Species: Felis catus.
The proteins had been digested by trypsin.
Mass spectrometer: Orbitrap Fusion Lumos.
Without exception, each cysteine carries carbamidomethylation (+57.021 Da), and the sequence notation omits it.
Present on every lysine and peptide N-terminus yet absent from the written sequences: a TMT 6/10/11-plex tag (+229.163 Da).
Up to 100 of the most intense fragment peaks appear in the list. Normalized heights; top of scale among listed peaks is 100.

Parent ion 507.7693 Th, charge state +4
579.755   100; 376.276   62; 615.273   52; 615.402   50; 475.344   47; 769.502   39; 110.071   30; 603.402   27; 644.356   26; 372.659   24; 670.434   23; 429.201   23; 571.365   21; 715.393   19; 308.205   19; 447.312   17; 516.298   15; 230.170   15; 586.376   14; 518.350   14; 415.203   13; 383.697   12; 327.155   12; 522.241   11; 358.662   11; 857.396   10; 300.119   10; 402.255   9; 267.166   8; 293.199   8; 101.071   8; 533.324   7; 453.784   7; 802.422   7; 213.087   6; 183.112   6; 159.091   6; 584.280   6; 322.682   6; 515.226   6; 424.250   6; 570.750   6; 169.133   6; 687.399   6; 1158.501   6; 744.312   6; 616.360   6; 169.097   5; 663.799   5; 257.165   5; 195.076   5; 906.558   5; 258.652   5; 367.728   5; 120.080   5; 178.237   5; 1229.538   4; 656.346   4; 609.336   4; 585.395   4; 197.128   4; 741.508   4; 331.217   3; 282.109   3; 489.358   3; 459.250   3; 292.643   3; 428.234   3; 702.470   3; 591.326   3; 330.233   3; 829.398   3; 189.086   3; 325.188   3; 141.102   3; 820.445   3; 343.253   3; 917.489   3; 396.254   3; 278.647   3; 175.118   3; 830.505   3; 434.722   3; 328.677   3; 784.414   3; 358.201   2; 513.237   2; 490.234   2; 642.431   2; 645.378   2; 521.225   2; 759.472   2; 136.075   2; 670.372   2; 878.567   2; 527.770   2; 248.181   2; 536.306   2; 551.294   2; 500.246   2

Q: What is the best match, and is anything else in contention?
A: GHCCLWDAPVQVK
Estimated confidence: 0.99
Lower-ranked matches: none close

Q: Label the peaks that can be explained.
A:
376.28,y1
475.34,y2
603.40,y3
702.47,y4
424.25,b2
584.28,b3
292.64,b3^2
744.31,b4
372.66,b4^2
857.40,b5
429.20,b5^2
522.24,b6^2
1158.50,b7
579.76,b7^2
1229.54,b8
615.27,b8^2
663.80,b9^2
585.40,y3-18
586.38,y3-17
513.24,b6-18^2
570.75,b7-18^2
396.25,a2
829.40,a5
141.10,int. AP-28
169.10,int. AP
169.13,int. PV-28
197.13,int. PV
325.19,int. PVQ
101.07,imm. Q
110.07,imm. H
159.09,imm. W
230.17,intact tag